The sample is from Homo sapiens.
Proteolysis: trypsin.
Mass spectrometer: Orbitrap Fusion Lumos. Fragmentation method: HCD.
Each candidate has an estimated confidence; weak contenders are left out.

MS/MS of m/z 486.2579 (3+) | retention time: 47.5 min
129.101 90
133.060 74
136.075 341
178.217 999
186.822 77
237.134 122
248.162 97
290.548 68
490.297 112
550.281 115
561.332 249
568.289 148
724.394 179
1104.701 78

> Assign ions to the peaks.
[(248.162, "y2"), (490.297, "y3"), (561.332, "y4"), (724.394, "y5"), (237.134, "b2"), (129.101, "y1-H2O"), (568.289, "b5-H2O"), (136.075, "immonium Y")]

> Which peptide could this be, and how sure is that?
HVFTTFYAK[+114.0429]TK, 99%

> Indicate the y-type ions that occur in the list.
y2, y3, y4 and y5.

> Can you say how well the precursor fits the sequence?
Taking 486.2576 as the calculated m/z, the error equals +0.6 ppm.

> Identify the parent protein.
Transmembrane protein 70, mitochondrial (TMEM70, Q9BUB7), residues 207 to 217.